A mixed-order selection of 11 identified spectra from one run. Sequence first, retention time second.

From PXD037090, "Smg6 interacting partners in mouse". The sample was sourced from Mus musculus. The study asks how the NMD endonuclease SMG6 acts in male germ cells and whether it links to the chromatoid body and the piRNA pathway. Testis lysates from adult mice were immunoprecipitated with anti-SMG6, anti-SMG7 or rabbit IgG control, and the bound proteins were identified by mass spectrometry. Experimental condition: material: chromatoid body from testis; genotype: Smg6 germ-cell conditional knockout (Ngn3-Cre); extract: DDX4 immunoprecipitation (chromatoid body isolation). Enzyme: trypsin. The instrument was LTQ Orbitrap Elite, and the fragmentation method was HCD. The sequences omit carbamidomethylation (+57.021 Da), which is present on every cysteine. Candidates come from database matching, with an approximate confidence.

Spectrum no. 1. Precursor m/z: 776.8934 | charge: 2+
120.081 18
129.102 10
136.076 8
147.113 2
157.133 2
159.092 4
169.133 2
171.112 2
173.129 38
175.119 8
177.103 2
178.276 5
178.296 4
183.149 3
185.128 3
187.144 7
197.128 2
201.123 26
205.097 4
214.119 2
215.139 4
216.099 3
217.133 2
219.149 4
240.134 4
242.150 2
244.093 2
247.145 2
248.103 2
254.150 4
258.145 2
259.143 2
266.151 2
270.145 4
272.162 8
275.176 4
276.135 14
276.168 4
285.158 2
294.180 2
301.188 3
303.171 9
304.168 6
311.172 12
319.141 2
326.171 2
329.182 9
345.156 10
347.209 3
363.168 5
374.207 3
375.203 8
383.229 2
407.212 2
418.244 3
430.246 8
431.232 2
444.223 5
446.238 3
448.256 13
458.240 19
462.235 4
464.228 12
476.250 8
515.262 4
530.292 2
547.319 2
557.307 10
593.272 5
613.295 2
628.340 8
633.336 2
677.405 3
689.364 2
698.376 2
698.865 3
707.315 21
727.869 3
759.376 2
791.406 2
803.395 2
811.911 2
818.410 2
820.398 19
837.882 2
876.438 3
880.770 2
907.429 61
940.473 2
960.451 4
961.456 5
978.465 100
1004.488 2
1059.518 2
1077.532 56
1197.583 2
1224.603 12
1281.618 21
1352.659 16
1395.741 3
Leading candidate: SIAGFVASINEGMTR
Chance of being right: 0.99
Fragment assignments: 175.119 y_1, 276.168 y_2, 407.212 y_3, 464.228 y_4, 593.272 y_5, 707.315 y_6, 820.398 y_7, 907.429 y_8, 978.465 y_9, 1077.532 y_10, 1224.603 y_11, 1281.618 y_12, 1352.659 y_13, 201.123 b_2, 272.162 b_3, 329.182 b_4, 476.250 b_5, 259.143 y_2-NH3, 960.451 y_9-H2O, 1059.518 y_10-H2O, 254.150 b_3-H2O, 311.172 b_4-H2O, 458.240 b_5-H2O, 557.307 b_6-H2O, 628.340 b_7-H2O, 173.129 a_2, 301.188 a_4, 448.256 a_5, 157.133 int IA-CO, 171.112 int VA, 177.103 int GF-CO, 185.128 int IA, 205.097 int GF, 216.099 int NE-CO, 219.149 int FV-CO, 240.134 int VAS-H2O, 242.150 int IAG, 244.093 int NE, 247.145 int FV, 258.145 int VAS, 276.135 int AGF, 304.168 int GFV, 375.203 int AGFV, 120.081 immonium F
RT (min): 27.7

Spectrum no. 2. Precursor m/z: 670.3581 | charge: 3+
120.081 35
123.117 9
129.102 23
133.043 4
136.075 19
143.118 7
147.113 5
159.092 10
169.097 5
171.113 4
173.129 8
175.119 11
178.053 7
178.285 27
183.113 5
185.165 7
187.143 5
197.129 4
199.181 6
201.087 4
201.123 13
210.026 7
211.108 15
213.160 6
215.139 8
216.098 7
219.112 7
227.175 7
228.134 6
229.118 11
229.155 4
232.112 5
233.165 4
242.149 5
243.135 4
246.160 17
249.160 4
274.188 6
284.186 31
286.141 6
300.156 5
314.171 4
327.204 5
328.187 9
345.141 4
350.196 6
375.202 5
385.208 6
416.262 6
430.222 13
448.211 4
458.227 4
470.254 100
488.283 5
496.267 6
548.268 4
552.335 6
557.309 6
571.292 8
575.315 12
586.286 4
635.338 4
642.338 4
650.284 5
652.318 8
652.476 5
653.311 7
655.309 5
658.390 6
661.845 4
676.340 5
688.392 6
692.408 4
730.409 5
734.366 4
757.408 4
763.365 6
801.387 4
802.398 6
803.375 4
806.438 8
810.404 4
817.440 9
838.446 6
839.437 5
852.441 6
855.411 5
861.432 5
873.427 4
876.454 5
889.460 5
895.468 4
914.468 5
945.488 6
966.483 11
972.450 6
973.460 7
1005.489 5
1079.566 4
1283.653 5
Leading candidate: (+42.01)-SVVGIDLGFLNCYIAVAR
Chance of being right: 0.99
Fragment assignments: 175.119 y_1, 416.262 y_4, 692.408 y_6, 852.441 y_7, 966.483 y_8, 1079.566 y_9, 1283.653 y_11, 642.338 y_11++, 229.118 b_2, 328.187 b_3, 385.208 b_4, 211.108 b_2-H2O, 201.123 a_2, 242.149 int AVA, 286.141 int GID, 120.081 immonium F, 133.043 immonium C(cam), 136.075 immonium Y
Probably mixed in: SQELQISAGFQELSLAER, charge 3, m/z 669.35; its peaks: 216.098 b_2, 345.141 b_3, 375.202 y_3, 458.227 b_4, 488.283 y_4, 575.315 y_5, 586.286 b_5, 817.440 y_7
RT (min): 38.8

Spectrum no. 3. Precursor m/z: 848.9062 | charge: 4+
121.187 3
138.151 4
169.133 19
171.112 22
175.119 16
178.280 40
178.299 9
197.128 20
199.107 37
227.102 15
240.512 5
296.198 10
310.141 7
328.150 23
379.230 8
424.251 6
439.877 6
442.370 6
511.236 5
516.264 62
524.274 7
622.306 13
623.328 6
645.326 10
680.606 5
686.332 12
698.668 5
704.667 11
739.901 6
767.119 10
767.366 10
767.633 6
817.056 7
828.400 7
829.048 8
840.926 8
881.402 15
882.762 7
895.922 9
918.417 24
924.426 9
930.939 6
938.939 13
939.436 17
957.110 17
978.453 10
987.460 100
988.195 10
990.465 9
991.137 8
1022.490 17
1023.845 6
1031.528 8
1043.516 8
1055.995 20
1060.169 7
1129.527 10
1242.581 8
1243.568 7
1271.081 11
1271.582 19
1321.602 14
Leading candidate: TPEPVVQTGPEFHPSTSTEQPDTREPSSQAR
Chance of being right: 0.99
Fragment assignments: 175.119 y_1, 645.326 y_6, 1031.528 y_9, 516.264 y_9++, 622.306 y_11++, 686.332 y_12++, 938.939 y_17++, 987.460 y_18++, 1055.995 y_19++, 1129.527 y_20++, 1242.581 y_22++, 1271.081 y_23++, 1321.602 y_24++, 881.402 y_24+++, 957.110 y_26+++, 1022.490 y_28+++, 767.119 y_28++++, 199.107 b_2, 328.150 b_3, 524.274 b_5, 623.328 b_6, 978.453 y_18-H2O++, 310.141 b_3-H2O, 171.112 a_2, 169.133 int PV-CO, 197.128 int PV, 227.102 int PE, 296.198 int PVV, 767.366 y_28++++ iso1, 939.436 y_17++ iso1, 1271.582 y_23++ iso1
RT (min): 14.3

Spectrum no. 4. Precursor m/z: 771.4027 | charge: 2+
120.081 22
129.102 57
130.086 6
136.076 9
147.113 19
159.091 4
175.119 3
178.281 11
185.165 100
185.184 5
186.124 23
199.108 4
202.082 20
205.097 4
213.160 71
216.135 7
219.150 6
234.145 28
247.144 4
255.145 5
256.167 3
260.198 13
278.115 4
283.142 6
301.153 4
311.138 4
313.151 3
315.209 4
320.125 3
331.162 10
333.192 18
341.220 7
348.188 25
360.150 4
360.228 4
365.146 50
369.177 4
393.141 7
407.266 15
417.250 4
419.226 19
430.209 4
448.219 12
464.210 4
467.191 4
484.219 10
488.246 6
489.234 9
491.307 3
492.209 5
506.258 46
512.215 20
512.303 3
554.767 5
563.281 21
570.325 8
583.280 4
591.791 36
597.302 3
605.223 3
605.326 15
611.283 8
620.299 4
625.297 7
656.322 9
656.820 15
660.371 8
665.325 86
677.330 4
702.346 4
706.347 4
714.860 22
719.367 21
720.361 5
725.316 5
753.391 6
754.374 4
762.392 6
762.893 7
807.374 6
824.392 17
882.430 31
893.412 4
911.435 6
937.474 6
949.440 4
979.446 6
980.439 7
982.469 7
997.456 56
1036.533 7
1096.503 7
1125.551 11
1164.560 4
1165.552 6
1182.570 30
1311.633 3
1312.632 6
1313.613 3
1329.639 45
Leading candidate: IVFGKDYNVSANSK
Chance of being right: 0.99
Fragment assignments: 147.113 y_1, 234.145 y_2, 348.188 y_3, 419.226 y_4, 506.258 y_5, 605.326 y_6, 719.367 y_7, 882.430 y_8, 997.456 y_9, 1125.551 y_10, 563.281 y_10++, 1182.570 y_11, 591.791 y_11++, 1329.639 y_12, 665.325 y_12++, 714.860 y_13++, 213.160 b_2, 360.228 b_3, 417.250 b_4, 660.371 b_6, 937.474 b_8, 129.102 y_1-H2O, 130.086 y_1-NH3, 216.135 y_2-H2O, 331.162 y_3-NH3, 488.246 y_5-H2O, 489.234 y_5-NH3, 702.346 y_7-NH3, 979.446 y_9-H2O, 980.439 y_9-NH3, 554.767 y_10-NH3++, 1164.560 y_11-H2O, 1165.552 y_11-NH3, 583.280 y_11-NH3++, 1311.633 y_12-H2O, 656.322 y_12-H2O++, 706.347 y_13-NH3++, 185.165 a_2, 762.392 prec-H2O++, 762.893 prec-NH3++, 186.124 int GK, 202.082 int NS, 205.097 int FG, 219.150 int VF-CO, 247.144 int VF, 278.115 int YN, 301.153 int GKD, 333.192 int FGK, 360.150 int SANS, 393.141 int DYN, 448.219 int FGKD, 464.210 int GKDY, 492.209 int DYNV, 120.081 immonium F, 136.076 immonium Y
RT (min): 13.9

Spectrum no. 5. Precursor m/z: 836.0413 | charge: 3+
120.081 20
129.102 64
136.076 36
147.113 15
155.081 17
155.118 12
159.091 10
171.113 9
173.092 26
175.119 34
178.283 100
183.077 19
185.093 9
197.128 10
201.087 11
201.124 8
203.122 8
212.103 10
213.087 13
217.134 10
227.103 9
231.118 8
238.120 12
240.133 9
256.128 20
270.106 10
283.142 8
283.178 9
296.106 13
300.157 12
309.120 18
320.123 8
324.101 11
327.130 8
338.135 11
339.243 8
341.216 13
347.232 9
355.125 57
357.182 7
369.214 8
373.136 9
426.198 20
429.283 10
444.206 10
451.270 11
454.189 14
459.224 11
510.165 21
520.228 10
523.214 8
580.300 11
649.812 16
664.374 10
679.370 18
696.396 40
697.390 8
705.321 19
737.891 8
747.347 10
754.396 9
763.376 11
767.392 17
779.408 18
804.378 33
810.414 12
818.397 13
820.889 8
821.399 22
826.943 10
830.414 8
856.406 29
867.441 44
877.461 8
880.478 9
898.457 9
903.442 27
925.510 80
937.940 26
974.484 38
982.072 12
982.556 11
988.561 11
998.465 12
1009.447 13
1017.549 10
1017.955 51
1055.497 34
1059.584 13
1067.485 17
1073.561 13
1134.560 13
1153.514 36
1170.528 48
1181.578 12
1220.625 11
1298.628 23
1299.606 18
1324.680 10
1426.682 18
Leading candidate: EAGDVCYADVQKDGMGMVEYLR
Chance of being right: 0.99
Fragment assignments: 175.119 y_1, 451.270 y_3, 580.300 y_4, 679.370 y_5, 810.414 y_6, 867.441 y_7, 998.465 y_8, 1055.497 y_9, 1170.528 y_10, 1298.628 y_11, 649.812 y_11++, 1426.682 y_12, 763.376 y_13++, 820.889 y_14++, 856.406 y_15++, 937.940 y_16++, 1017.955 y_17++, 1067.485 y_18++, 1153.514 y_20++, 201.087 b_2, 373.136 b_4, 705.321 y_12-NH3++, 1009.447 y_17-NH3++, 183.077 b_2-H2O, 355.125 b_4-H2O, 454.189 b_5-H2O, 173.092 a_2, 510.165 int CYAD, 136.076 immonium Y
RT (min): 25.3

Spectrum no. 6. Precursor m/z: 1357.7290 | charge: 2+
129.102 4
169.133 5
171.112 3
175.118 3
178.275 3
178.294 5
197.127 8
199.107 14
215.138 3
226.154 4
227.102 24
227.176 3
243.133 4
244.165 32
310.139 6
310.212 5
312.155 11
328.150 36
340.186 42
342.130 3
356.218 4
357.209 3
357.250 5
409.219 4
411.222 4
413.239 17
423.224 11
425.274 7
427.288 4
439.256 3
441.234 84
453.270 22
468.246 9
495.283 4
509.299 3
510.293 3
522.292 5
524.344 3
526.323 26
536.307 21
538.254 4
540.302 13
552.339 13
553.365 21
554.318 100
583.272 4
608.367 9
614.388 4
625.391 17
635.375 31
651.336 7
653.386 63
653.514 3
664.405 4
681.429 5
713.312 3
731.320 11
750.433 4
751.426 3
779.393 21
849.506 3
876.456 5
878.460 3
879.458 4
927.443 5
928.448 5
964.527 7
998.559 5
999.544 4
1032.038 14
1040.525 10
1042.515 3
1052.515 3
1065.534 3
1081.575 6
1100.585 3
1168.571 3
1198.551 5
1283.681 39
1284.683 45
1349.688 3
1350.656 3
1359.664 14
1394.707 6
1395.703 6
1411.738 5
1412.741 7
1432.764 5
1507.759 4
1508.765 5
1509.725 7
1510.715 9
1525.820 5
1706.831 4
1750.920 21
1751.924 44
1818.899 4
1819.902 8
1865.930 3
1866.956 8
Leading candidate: TPELIVPVDPELQPSTSTEQPVIPK
Chance of being right: 0.99
Fragment assignments: 244.165 y_2, 357.250 y_3, 553.365 y_5, 681.429 y_6, 998.559 y_9, 1283.681 y_12, 1411.738 y_13, 1750.920 y_16, 1865.930 y_17, 199.107 b_2, 328.150 b_3, 441.234 b_4, 554.318 b_5, 653.386 b_6, 750.433 b_7, 849.506 b_8, 964.527 b_9, 129.102 y_1-H2O, 226.154 y_2-H2O, 664.405 y_6-NH3, 1081.575 y_10-H2O, 1394.707 y_13-NH3, 310.139 b_3-H2O, 423.224 b_4-H2O, 536.307 b_5-H2O, 635.375 b_6-H2O, 171.112 a_2, 413.239 a_4, 526.323 a_5, 625.391 a_6, 169.133 int VP-CO, 197.127 int VP, 215.138 int EL-CO, 227.102 int PE, 227.176 int LI, 243.133 int EL, 310.212 int IVP, 312.155 int PVD, 340.186 int PEL, 342.130 int DPE, 356.218 int ELI, 411.222 int VPVD, 453.270 int PELI, 468.246 int PELQ, 552.339 int PELIV, 651.336 int PVDPEL, 1284.683 y_12 iso1, 1395.703 y_13-NH3 iso1, 1412.741 y_13 iso1, 1751.924 y_16 iso1
RT (min): 26.3

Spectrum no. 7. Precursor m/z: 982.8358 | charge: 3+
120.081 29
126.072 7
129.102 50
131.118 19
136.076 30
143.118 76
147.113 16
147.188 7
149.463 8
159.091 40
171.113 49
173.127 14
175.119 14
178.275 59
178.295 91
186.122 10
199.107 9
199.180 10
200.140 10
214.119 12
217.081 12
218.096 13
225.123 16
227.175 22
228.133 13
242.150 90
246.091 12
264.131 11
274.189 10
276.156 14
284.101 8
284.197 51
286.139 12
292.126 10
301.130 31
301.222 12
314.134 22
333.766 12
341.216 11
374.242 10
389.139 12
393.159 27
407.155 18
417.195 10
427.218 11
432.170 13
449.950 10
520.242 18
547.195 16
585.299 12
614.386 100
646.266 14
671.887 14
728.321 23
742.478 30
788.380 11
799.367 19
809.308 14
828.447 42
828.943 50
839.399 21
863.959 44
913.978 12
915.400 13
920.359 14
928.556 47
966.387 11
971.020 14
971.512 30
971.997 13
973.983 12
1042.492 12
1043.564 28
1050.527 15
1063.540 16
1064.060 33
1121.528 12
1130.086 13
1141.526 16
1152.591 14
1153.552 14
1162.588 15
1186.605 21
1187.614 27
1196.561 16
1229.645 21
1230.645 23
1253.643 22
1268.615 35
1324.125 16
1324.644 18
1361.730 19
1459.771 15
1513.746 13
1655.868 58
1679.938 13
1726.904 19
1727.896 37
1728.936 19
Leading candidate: GILQYDMWNVAPTDLWDWKPLKEK
Chance of being right: 0.99
Fragment assignments: 147.113 y_1, 276.156 y_2, 614.386 y_5, 742.478 y_6, 928.556 y_7, 1229.645 y_9, 671.887 y_10++, 1655.868 y_13, 828.447 y_13++, 1726.904 y_14, 863.959 y_14++, 1063.540 y_17++, 1186.605 y_19++, 171.113 b_2, 284.197 b_3, 1121.528 b_9, 129.102 y_1-H2O, 143.118 a_2, 314.134 int PTD, 407.155 int QYD, 427.218 int PTDL, 432.170 int MWN, 520.242 int LQYD, 547.195 int DMWN, 728.321 int PTDLWD, 136.076 immonium Y, 159.091 immonium W, 828.943 y_13++ iso1, 1230.645 y_9 iso1, 1727.896 y_14 iso1
RT (min): 33.5

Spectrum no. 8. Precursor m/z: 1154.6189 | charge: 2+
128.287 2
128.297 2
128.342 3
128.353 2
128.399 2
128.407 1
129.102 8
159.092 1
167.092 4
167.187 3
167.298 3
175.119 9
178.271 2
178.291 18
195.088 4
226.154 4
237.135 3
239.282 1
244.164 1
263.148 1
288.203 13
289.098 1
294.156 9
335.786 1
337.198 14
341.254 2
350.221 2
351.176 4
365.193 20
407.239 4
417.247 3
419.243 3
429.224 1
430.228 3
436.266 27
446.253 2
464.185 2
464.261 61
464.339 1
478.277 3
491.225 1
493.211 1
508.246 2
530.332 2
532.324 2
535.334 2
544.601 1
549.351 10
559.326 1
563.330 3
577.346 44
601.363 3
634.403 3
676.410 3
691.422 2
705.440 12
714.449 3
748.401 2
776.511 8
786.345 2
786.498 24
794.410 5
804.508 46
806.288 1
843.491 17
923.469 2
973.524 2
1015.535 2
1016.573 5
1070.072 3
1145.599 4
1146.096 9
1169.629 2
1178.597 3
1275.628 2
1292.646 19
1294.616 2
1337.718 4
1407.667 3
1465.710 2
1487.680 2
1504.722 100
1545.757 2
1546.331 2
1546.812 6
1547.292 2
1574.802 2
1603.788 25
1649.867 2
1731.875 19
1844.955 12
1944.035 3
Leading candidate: GIGHVIKVPDNYGDEIAIELR
Chance of being right: 0.99
Fragment assignments: 175.119 y_1, 288.203 y_2, 417.247 y_3, 530.332 y_4, 601.363 y_5, 714.449 y_6, 843.491 y_7, 1015.535 y_9, 1178.597 y_10, 1292.646 y_11, 1407.667 y_12, 1504.722 y_13, 1603.788 y_14, 1731.875 y_15, 1844.955 y_16, 1944.035 y_17, 365.193 b_4, 464.261 b_5, 577.346 b_6, 705.440 b_7, 804.508 b_8, 1016.573 b_10, 1275.628 y_11-NH3, 1487.680 y_13-NH3, 446.253 b_5-H2O, 559.326 b_6-H2O, 786.498 b_8-H2O, 337.198 a_4, 436.266 a_5, 549.351 a_6, 776.511 a_8, 1145.599 prec-H2O++, 1146.096 prec-NH3++, 167.092 int GH-CO, 195.088 int GH, 237.135 int HV, 294.156 int GHV, 341.254 int VIK, 407.239 int IGHV
RT (min): 23.4

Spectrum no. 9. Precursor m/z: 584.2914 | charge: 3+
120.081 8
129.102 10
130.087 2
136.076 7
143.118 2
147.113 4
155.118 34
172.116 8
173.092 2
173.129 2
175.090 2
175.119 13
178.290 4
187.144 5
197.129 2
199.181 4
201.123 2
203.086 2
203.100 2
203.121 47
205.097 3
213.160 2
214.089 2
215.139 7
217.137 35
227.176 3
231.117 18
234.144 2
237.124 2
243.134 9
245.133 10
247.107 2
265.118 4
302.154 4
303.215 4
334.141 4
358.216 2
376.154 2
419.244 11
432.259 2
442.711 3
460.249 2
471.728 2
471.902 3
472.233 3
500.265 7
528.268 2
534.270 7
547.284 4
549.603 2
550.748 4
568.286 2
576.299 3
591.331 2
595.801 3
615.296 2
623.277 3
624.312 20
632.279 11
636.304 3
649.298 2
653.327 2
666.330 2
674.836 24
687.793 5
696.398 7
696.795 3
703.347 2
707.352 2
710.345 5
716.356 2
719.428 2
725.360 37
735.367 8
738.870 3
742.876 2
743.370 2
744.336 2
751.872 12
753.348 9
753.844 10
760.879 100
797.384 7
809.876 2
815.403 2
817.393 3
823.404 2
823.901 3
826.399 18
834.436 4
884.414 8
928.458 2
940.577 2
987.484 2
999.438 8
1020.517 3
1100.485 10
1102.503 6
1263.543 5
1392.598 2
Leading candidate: VMATTGGTNLRDDIMR
Chance of being right: 0.99
Fragment assignments: 175.119 y_1, 419.244 y_3, 534.270 y_4, 649.298 y_5, 595.801 y_10++, 624.312 y_11++, 674.836 y_12++, 725.360 y_13++, 760.879 y_14++, 826.399 y_15++, 231.117 b_2, 302.154 b_3, 716.356 y_13-H2O++, 751.872 y_14-H2O++, 817.393 y_15-H2O++, 928.458 b_10-H2O, 203.121 a_2, 173.092 int AT, 175.090 int MA-CO, 203.086 int MA
Probably mixed in: MLLEYTDSSYDEKR, charge 3, m/z 583.94; its peaks: 245.133 b_2, 303.215 y_2, 358.216 b_3, 432.259 y_3, 547.284 y_4, 710.345 y_5, 797.384 y_6, 884.414 y_7, 999.438 y_8, 1100.485 y_9, 1263.543 y_10, 1392.598 y_11
RT (min): 16.5

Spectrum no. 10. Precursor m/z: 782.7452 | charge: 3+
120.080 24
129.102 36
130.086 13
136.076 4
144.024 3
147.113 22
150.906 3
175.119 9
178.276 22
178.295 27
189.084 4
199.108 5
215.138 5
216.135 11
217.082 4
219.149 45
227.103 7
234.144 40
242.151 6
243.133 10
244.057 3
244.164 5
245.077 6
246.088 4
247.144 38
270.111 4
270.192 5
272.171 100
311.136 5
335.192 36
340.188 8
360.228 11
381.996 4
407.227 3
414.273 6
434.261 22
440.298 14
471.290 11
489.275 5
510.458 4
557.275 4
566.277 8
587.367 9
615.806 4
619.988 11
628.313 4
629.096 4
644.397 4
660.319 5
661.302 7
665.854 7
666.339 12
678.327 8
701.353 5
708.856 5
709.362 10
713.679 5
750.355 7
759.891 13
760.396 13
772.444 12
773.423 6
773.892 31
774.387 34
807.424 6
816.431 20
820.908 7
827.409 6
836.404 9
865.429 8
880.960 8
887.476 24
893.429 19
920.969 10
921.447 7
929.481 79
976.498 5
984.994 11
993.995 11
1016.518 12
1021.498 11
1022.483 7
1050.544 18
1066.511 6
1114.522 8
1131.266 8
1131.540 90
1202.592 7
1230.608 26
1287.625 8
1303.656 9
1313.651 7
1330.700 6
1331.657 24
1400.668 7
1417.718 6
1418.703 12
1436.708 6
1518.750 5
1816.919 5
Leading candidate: FVLEPELTSGPNNRPSHGPVAK
Chance of being right: 0.99
Fragment assignments: 147.113 y_1, 414.273 y_4, 471.290 y_5, 1330.700 y_13, 665.854 y_13++, 1417.718 y_14, 709.362 y_14++, 1518.750 y_15, 759.891 y_15++, 816.431 y_16++, 880.960 y_17++, 993.995 y_19++, 1050.544 y_20++, 247.144 b_2, 360.228 b_3, 489.275 b_4, 929.481 b_8, 1016.518 b_9, 129.102 y_1-H2O, 130.086 y_1-NH3, 1313.651 y_13-NH3, 807.424 y_16-H2O++, 920.969 y_18-NH3++, 984.994 y_19-H2O++, 219.149 a_2, 340.188 int LEP, 120.080 immonium F, 760.396 y_15++ iso1
RT (min): 16.6

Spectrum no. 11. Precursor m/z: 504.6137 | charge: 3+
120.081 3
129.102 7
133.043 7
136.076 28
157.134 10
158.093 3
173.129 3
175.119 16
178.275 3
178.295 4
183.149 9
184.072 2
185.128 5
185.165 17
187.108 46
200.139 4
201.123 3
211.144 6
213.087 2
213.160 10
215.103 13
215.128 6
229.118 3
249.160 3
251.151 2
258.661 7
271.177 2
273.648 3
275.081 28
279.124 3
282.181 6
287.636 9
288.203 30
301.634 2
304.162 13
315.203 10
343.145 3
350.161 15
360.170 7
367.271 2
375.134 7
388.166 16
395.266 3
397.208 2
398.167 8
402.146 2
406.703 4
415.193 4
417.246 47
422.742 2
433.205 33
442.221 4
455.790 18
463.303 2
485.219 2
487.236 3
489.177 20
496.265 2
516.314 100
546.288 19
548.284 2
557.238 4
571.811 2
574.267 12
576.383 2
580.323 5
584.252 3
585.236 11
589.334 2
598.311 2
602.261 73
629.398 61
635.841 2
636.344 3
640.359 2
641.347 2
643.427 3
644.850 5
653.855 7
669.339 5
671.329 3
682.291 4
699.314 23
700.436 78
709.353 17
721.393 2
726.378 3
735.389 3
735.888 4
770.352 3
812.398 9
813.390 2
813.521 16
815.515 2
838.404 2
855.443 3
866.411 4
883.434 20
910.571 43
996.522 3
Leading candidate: DVCNIPLAIVELR
Chance of being right: 0.99
Fragment assignments: 175.119 y_1, 288.203 y_2, 417.246 y_3, 516.314 y_4, 258.661 y_4++, 629.398 y_5, 315.203 y_5++, 700.436 y_6, 813.521 y_7, 910.571 y_8, 455.790 y_8++, 215.103 b_2, 375.134 b_3, 489.177 b_4, 602.261 b_5, 699.314 b_6, 812.398 b_7, 883.434 b_8, 996.522 b_9, 158.093 y_1-NH3, 271.177 y_2-NH3, 640.359 y_11-H2O++, 584.252 b_5-H2O, 585.236 b_5-NH3, 682.291 b_6-NH3, 866.411 b_8-NH3, 187.108 a_2, 574.267 a_5, 855.443 a_8, 157.134 int LA-CO, 183.149 int IP-CO, 185.128 int LA, 185.165 int IV-CO, 201.123 int VE-CO, 211.144 int IP, 213.160 int IV, 229.118 int VE, 275.081 int CN, 282.181 int PLA, 388.166 int CNI, 395.266 int IPLA, 485.219 int CNIP, 487.236 int VCNI, 133.043 immonium C(cam)
RT (min): 30.1